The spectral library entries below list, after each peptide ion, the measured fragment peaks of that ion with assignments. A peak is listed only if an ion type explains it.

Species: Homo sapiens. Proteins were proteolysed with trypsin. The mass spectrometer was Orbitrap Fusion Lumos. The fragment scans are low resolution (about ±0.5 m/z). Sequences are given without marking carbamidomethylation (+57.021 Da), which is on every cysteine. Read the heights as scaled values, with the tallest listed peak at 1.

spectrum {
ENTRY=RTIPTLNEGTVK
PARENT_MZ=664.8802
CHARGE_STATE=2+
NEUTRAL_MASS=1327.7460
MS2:
129.12|0.955 a1
147.11|1.000 y1
228.16|0.244 y2-H2O
246.19|0.472 y2
371.32|0.421 b3
404.27|0.281 y4
463.31|0.246 b8²⁺
647.36|0.553 y6
655.74|0.648 parent-H2O²⁺
682.51|0.310 b6
796.49|0.352 b7
982.56|0.268 b9
1055.61|0.250 a10
1083.62|0.516 b10
1154.74|0.264 y11-H2O or a11
1182.67|0.321 b11
}
Posterior probability: 99%